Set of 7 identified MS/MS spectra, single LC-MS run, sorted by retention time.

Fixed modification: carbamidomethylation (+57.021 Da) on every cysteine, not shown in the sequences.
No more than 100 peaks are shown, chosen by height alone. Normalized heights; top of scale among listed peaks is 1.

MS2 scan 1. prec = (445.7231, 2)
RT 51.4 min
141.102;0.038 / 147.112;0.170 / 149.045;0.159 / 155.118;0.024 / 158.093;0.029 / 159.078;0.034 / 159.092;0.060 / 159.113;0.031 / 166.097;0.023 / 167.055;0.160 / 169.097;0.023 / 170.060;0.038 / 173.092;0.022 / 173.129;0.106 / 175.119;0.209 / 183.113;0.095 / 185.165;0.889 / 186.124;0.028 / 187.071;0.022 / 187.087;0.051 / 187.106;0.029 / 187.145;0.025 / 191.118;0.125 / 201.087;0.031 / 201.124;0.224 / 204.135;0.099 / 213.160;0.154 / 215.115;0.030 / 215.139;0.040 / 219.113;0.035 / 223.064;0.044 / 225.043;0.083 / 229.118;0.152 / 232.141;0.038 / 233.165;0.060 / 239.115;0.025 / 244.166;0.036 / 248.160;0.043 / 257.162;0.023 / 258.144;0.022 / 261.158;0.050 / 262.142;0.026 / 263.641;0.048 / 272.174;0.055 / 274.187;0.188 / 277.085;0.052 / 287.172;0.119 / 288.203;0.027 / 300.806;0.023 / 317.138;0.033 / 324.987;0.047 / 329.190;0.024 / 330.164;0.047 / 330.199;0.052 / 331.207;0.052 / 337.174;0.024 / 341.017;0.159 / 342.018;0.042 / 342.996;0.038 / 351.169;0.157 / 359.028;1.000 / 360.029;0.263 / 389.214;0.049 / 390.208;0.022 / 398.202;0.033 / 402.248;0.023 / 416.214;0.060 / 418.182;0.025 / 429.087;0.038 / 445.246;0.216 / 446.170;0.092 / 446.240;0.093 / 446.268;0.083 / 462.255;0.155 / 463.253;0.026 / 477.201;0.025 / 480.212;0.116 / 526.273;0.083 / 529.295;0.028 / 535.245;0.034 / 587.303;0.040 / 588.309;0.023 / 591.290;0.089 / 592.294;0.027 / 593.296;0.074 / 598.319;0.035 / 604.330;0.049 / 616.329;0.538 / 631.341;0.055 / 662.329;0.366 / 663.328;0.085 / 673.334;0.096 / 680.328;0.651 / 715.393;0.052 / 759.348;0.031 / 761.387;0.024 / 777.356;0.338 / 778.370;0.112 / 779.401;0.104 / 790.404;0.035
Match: IDAEMVGR
Certainty: 99%
Chemical formula: C36H63N11O13S | Theoretical neutral mass: 889.4328 Da | Taxon: Rattus norvegicus | Precursor neutral mass: 889.432 Da | Residues whose order the peaks leave open: E4-M5
Labelled peaks:
mz,ion
158.093,y1-NH3
175.119,y1
201.124,a2
215.115,y2-NH3
229.118,b2
232.141,y2
331.207,y3
591.290,y5
592.294,y5 isotope
662.329,y6
663.328,y6 isotope
759.348,y7-H2O
777.356,y7

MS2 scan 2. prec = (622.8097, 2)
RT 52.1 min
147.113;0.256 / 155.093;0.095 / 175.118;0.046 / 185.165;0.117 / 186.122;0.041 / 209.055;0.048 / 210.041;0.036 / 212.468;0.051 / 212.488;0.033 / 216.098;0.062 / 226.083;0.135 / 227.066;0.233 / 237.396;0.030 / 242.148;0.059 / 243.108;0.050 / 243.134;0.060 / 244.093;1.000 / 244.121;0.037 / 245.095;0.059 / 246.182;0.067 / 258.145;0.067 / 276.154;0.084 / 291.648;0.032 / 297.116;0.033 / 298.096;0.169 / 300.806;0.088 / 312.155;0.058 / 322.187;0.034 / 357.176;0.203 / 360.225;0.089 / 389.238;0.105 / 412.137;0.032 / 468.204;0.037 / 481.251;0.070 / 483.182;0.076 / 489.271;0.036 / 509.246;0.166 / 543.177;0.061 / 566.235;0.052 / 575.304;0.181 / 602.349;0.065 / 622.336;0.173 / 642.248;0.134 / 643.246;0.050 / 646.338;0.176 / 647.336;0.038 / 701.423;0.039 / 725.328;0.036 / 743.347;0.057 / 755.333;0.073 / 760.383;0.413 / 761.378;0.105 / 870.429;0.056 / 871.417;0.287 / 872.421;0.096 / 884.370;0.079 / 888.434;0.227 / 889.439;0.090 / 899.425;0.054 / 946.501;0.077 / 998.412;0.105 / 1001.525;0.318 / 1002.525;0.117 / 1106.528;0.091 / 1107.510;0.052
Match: DQLQNAGELEK
Certainty: 99%
Chemical formula: C51H85N15O21 | Theoretical neutral mass: 1243.6044 Da | Precursor neutral mass: 1243.605 Da | Residues whose order the peaks leave open: D1-Q2, G7-E8
Labelled peaks:
mz,ion
147.113,y1
216.098,a2
226.083,b2-H2O
227.066,b2-NH3
242.148,int. QL
243.108,int. QN
243.134,int. EL
244.093,b2
245.095,b2 isotope
258.145,y2-H2O
276.154,y2
357.176,b3
389.238,y3
468.204,b4-NH3
575.304,y5
646.338,y6
647.336,y6 isotope
760.383,y7
870.429,y8-H2O
871.417,y8-NH3
872.421,y8-NH3 isotope
888.434,y8
889.439,y8 isotope
1001.525,y9
1002.525,y9 isotope

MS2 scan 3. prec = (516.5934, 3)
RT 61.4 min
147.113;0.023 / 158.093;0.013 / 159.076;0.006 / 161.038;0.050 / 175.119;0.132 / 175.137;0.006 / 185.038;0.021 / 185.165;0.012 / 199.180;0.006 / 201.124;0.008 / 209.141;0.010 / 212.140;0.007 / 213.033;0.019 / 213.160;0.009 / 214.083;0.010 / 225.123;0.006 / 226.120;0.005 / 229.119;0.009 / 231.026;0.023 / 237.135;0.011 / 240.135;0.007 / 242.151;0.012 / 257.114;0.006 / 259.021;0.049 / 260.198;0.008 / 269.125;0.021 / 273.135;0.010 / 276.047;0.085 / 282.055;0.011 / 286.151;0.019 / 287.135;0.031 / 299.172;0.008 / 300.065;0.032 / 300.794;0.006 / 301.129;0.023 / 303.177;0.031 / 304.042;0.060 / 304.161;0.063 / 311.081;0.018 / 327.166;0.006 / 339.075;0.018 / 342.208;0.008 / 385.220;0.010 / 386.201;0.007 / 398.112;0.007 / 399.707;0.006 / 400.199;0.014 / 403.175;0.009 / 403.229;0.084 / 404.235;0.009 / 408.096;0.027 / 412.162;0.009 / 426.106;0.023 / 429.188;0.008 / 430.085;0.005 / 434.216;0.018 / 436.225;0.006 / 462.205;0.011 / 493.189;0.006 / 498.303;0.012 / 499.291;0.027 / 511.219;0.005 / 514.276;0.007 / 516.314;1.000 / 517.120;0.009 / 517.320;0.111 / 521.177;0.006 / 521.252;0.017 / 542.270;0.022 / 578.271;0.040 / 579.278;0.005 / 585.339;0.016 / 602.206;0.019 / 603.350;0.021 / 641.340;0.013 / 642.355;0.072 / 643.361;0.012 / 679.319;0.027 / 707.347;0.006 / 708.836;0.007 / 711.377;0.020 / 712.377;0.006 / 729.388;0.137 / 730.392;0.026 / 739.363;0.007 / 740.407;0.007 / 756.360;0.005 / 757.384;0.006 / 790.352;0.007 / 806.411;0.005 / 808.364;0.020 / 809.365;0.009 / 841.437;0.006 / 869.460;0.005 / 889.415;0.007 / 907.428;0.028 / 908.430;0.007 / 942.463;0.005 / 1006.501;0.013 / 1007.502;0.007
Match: IQYHVVETGSMGAR
Certainty: 99%
Chemical formula: C66H106N20O21S | Theoretical neutral mass: 1546.7562 Da | Taxon: Rattus norvegicus | Precursor neutral mass: 1546.758 Da | Residues whose order the peaks leave open: I1-Q2, Y3-H4, G12-A13
Labelled peaks:
mz,ion
158.093,y1-NH3
175.119,y1
225.123,b2-NH3
242.151,b2
286.151,y3-NH3
303.177,y3
400.199,int. YHV
429.188,int. QYH
434.216,y4
514.276,a4
521.252,y5
542.270,b4
578.271,y6
579.278,y6 isotope
641.340,b5
679.319,y7
708.836,y13-H2O++
740.407,b6
790.352,y8-H2O
808.364,y8
809.365,y8 isotope
869.460,b7
889.415,y9-H2O
907.428,y9
908.430,y9 isotope
1006.501,y10
1007.502,y10 isotope

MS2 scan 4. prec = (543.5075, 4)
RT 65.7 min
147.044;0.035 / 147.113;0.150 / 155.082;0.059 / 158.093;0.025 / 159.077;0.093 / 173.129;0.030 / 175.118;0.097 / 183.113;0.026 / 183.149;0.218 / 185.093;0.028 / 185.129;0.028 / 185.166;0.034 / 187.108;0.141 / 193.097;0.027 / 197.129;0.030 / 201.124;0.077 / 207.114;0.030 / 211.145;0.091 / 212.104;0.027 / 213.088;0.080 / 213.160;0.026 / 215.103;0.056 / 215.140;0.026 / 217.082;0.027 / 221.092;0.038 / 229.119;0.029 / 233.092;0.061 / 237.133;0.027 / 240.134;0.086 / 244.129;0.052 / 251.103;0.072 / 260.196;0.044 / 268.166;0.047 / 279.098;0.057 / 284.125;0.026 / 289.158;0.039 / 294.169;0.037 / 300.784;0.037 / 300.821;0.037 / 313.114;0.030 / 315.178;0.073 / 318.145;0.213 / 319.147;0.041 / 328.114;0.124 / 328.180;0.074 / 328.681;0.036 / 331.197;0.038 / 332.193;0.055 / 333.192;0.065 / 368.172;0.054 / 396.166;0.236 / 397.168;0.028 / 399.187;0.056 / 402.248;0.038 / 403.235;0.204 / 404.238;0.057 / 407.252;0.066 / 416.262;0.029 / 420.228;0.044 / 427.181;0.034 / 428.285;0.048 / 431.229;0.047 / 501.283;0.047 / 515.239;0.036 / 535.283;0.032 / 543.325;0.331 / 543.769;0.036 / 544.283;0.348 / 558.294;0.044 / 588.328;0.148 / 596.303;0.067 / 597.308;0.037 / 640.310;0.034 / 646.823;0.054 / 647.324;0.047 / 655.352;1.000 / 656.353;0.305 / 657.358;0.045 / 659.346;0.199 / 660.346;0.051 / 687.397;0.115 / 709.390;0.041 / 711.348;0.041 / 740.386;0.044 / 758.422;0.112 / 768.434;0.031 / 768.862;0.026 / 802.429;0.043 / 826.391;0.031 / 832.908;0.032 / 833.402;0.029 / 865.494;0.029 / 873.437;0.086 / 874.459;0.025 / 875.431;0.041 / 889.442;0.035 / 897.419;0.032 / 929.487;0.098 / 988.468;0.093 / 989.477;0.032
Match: YDVEKDEPVRDANGYCIK
Certainty: 90%
Chemical formula: C93H143N25O33S | Theoretical neutral mass: 2170.0001 Da | Precursor neutral mass: 2170.001 Da | Residues whose order the peaks leave open: Y1-D2, P8-N13, G14-Y15
Labelled peaks:
mz,ion
147.113,y1
251.103,a2
260.196,y2
279.098,b2
420.228,y3
640.310,y5
646.823,y11++
647.324,y11++ isotope
711.348,y12++
768.862,y13++
832.908,y14++
833.402,y14++ isotope
897.419,y15++
Likely also present: RHIFGESDELIGQK, 3+, precursor 543.62. Ions: b2 294.169, y3 332.193, b3 407.252, b6 740.386, y7 802.429

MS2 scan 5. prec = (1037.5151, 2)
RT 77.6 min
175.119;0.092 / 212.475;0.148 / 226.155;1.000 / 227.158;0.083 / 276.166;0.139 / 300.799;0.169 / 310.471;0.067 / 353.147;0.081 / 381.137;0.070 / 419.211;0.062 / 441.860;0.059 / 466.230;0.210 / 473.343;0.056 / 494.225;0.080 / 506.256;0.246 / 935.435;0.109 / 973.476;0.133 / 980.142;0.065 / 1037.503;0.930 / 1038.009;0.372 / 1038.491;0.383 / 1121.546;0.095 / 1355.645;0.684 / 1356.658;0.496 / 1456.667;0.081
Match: [Gln->pyro-Glu]-QDGPLPKPHSVSLNDTETR
Certainty: 90%
Chemical formula: C88H140N26O32 | Theoretical neutral mass: 2073.0127 Da | Taxon: Rattus norvegicus | Precursor neutral mass: 2073.016 Da | Residues whose order the peaks leave open: Q1-P4, P6-K7, P8-H9, S10-V11, S12-D15, T16-E17
Labelled peaks:
mz,ion
175.119,y1
226.155,int. PK
227.158,int. PK isotope
276.166,y2
353.147,a4
381.137,b4
466.230,a5
494.225,b5
506.256,y4
935.435,y8
973.476,y18-NH3++
1121.546,y10
1355.645,y12
1356.658,y12 isotope

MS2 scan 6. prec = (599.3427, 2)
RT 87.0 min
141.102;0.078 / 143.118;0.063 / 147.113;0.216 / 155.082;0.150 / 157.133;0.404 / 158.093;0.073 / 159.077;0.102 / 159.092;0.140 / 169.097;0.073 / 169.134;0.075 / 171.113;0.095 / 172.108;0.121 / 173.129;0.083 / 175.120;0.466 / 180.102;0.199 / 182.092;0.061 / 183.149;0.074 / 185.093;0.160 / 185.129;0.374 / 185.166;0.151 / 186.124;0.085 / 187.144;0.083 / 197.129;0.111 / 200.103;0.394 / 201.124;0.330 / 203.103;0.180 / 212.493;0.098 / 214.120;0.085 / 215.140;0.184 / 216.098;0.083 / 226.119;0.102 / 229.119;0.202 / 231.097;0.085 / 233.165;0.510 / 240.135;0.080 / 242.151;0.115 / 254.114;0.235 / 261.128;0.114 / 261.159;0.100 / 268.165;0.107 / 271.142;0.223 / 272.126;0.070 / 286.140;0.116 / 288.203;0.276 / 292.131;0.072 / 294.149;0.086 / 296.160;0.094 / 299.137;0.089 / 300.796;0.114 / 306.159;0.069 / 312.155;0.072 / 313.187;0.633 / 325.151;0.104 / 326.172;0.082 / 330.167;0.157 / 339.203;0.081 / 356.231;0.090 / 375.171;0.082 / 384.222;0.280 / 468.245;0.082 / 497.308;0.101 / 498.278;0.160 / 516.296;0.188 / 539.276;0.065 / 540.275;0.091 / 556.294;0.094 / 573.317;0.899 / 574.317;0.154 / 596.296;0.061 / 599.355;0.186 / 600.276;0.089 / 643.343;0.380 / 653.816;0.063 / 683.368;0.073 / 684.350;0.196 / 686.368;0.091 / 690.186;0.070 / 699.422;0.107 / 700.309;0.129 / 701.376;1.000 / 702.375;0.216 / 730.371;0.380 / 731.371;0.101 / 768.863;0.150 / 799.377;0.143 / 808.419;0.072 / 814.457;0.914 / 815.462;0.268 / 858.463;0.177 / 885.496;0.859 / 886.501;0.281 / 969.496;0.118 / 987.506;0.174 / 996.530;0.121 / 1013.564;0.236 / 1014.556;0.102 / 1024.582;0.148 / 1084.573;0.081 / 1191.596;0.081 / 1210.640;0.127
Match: LAQALQGPLMR
Certainty: 99%
Chemical formula: C52H92N16O14S | Theoretical neutral mass: 1196.6700 Da | Taxon: Rattus norvegicus | Precursor neutral mass: 1196.671 Da | Residues whose order the peaks leave open: L1-A2, P8-L9
Labelled peaks:
mz,ion
155.082,int. GP
157.133,a2
158.093,y1-NH3
172.108,int. AQ-CO
175.120,y1
185.129,b2
200.103,int. AQ
242.151,int. LQ
268.165,int. GPL
271.142,int. AQA
296.160,b3-NH3
306.159,y2
313.187,b3
356.231,a4
384.222,b4
497.308,b5
516.296,y4
556.294,y5-NH3
573.317,y5
574.317,y5 isotope
684.350,y6-NH3
701.376,y6
702.375,y6 isotope
814.457,y7
815.462,y7 isotope
885.496,y8
886.501,y8 isotope
996.530,y9-NH3
1013.564,y9

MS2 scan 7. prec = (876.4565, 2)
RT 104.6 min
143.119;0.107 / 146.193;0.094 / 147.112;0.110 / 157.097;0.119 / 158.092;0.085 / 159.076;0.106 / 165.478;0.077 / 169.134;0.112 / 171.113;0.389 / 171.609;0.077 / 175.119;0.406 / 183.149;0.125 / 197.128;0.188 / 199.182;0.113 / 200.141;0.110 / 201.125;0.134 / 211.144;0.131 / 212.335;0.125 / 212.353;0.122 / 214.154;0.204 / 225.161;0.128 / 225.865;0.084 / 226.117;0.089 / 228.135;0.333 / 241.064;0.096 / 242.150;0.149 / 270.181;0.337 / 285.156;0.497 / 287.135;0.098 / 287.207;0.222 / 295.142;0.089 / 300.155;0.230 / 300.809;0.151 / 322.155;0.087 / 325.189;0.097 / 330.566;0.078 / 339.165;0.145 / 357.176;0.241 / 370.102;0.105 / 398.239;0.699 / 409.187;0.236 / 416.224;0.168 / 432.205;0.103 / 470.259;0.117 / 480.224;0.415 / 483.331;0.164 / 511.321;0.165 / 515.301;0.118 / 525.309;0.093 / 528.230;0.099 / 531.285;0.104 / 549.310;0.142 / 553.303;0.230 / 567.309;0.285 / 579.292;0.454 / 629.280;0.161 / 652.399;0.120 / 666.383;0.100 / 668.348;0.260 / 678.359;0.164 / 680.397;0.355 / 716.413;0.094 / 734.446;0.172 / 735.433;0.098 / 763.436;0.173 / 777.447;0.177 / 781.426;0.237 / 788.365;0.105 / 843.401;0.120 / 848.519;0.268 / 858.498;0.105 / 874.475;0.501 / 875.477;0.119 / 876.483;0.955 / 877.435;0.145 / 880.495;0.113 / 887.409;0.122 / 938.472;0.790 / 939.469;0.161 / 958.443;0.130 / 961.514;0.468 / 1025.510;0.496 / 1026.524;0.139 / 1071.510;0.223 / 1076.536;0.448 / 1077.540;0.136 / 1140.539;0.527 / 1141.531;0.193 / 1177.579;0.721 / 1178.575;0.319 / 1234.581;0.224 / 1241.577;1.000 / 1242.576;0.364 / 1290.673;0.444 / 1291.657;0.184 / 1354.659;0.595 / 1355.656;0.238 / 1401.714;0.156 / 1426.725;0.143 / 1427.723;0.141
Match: IGVQLTDSPYVVASM[Oxidation]R
Certainty: 99%
Chemical formula: C76H126N20O25S | Theoretical neutral mass: 1750.8924 Da | Precursor neutral mass: 1750.898 Da | Residues whose order the peaks leave open: I1-G2, P9-Y10
Labelled peaks:
mz,ion
143.119,a2
158.092,y1-NH3
171.113,b2
175.119,y1
270.181,b3
285.156,int. GVQ
322.155,y2
398.239,b4
409.187,y3
416.224,y4-CH4SO
480.224,y4
483.331,a5
511.321,b5
579.292,y5
678.359,y6
874.475,y8-CH4SO
875.477,y8-CH4SO isotope
938.472,y8
939.469,y8 isotope
961.514,y9-CH4SO
1025.510,y9
1076.536,y10-CH4SO
1077.540,y10-CH4SO isotope
1140.539,y10
1177.579,y11-CH4SO
1178.575,y11-CH4SO isotope
1241.577,y11
1242.576,y11 isotope
1290.673,y12-CH4SO
1354.659,y12
1355.656,y12 isotope

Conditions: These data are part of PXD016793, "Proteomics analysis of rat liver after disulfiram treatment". The sample derives from Rattus norvegicus. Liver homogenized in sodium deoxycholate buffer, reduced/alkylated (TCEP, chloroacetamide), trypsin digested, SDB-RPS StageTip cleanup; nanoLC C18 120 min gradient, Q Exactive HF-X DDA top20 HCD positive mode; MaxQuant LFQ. Sample conditions: strain: Sprague-Dawley; material: liver; treatment: disulfiram; dose: 100 mg/kg body weight; medium: standard diet; time: 12 weeks. Digested with trypsin. Spectra were acquired by HCD fragmentation.